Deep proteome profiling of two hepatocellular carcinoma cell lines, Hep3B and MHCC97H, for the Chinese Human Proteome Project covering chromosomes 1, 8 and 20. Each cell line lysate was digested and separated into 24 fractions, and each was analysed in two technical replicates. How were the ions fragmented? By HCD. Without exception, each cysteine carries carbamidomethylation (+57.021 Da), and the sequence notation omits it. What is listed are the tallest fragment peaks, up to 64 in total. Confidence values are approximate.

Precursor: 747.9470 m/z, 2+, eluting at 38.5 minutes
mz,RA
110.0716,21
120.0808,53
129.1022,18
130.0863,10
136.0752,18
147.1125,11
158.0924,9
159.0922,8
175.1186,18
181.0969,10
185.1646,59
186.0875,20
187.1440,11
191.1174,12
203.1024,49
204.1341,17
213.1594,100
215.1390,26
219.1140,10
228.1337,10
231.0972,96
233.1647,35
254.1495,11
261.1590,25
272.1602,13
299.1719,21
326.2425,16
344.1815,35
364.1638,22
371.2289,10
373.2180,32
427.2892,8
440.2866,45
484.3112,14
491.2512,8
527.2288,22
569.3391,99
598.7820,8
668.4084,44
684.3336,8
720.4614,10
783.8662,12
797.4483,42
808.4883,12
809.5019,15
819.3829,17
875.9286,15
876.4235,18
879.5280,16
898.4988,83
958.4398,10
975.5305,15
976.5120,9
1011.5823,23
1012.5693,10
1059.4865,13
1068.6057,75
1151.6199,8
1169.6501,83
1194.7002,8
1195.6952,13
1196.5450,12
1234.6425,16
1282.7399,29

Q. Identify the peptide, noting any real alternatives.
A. {"VLLTGLTEVPVPTR": "near certain, 99%"}

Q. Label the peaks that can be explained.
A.
* 158.0924 = y1-NH3
* 175.1186 = y1
* 185.1646 = a2
* 187.1440 = int(LT-CO)
* 203.1024 = int(TE-CO)
* 213.1594 = b2
* 215.1390 = int(LT)
* 231.0972 = int(TE)
* 254.1495 = int(LTG-H2O)
* 272.1602 = int(LTG)
* 326.2425 = b3
* 344.1815 = int(LTE)
* 373.2180 = y3
* 427.2892 = b4
* 484.3112 = b5
* 569.3391 = y5
* 668.4084 = y6
* 797.4483 = y7
* 898.4988 = y8
* 1011.5823 = y9
* 1068.6057 = y10
* 1169.6501 = y11
* 1282.7399 = y12

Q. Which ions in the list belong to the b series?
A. b2, b3, b4 and b5.